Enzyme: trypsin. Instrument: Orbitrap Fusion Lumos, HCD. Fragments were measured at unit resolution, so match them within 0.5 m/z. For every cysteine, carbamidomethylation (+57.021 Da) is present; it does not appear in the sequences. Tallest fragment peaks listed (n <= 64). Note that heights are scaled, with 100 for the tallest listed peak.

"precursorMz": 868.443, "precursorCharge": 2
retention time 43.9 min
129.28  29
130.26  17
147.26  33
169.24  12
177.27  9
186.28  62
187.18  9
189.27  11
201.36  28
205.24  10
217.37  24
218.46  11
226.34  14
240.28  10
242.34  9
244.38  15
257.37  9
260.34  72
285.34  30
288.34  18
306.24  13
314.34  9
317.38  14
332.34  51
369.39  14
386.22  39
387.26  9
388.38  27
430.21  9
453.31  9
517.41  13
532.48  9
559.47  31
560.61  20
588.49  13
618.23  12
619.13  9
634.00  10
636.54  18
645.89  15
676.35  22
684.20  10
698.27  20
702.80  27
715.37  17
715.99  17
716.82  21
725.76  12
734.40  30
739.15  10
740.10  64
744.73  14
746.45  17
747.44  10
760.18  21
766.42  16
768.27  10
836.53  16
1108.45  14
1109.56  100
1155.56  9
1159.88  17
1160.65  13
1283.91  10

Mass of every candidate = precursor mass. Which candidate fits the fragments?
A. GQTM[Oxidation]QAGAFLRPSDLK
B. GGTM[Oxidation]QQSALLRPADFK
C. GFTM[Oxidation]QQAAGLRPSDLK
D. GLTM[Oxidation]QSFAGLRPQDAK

GFTM[Oxidation]QQAAGLRPSDLK, candidate C. Ion matches (b and y): 7 for A, 4 for B, 12 for C and 5 for D.

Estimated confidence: very strong, 99%
Peaks accounted for: 129.28 y1-H2O; 147.26 y1; 177.27 a2; 205.24 b2; 242.34 y2-H2O; 260.34 y2; 288.34 b3-H2O; 306.24 b3; 453.31 b4; 559.47 y5; 715.37 y6; 715.99 y13(2+); 1283.91 y12